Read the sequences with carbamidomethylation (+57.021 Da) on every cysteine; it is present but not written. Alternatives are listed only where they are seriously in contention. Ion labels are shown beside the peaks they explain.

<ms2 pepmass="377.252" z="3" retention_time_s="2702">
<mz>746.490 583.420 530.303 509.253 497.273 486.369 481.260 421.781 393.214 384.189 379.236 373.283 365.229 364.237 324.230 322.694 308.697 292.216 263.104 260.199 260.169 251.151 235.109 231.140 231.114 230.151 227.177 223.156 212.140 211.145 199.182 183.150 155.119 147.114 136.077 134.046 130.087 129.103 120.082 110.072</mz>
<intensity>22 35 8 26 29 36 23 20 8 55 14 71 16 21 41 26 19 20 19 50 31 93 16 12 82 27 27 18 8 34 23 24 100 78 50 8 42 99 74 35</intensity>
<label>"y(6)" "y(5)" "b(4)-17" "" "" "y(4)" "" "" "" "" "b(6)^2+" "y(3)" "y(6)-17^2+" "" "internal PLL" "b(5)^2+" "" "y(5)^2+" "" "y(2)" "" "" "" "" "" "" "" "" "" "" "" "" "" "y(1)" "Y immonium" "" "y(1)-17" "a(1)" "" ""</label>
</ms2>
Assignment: (carb)-LVKYPLLLK
Conf.: 0.99
Could also be: none
Calculated monoisotopic mass: 1128.7271 Da; Protein's organism: Homo sapiens; Observed mass: 1128.734 Da

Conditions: The sample under study is from Homo sapiens. Digestion was done with trypsin. Fragmentation method: HCD.